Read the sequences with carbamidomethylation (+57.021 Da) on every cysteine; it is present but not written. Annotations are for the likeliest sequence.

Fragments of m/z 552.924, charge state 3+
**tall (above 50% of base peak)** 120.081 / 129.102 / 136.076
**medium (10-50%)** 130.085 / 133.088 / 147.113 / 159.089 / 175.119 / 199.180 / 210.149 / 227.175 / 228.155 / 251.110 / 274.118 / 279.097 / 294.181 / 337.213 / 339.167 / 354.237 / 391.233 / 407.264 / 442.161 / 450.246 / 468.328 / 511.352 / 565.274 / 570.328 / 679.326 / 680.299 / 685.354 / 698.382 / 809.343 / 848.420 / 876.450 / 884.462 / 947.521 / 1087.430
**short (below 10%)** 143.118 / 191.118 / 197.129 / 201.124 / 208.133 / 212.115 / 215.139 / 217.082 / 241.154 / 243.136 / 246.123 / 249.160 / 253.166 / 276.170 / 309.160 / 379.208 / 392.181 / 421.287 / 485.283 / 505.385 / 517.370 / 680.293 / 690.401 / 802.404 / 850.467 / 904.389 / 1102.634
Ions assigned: 147.113 [y(1) +K] | 294.181 [y(2) +F] | 407.264 [y(3) +L] | 570.328 [y(4) +Y] | 685.354 [y(5) +D] | 848.420 [y(6) +Y] | 379.208 [b(3) +[Acetyl]-AHK] | 450.246 [b(4) +A] | 565.274 [b(5) +D] | 680.299 [b(6) +D] | 809.343 [b(7) +E] | 1087.430 [b(9) +YD] | 129.102 [y(1)-H2O] | 130.085 [y(1)-NH3] | 276.170 [y(2)-H2O] | 392.181 [internal-DYL] | 442.161 [internal-YDY] | 120.081 [immonium F] | 136.076 [immonium Y]
Proposed sequence: [Acetyl]-AHKADDEYDYLFK
Estimated confidence: very high, 99%
Runners-up: nothing close
Calculated monoisotopic mass: 1655.7468 Da; Matched intensity: 44%; Bond coverage: 10 of 12; Order not fixed by the main ion series: A1-K3

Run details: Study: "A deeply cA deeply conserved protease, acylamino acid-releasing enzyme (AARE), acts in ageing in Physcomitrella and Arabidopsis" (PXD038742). Sample conditions: organism: Physcomitrella patens. Peptides were generated by digestion with trypsin. MS/MS acquired on Q Exactive.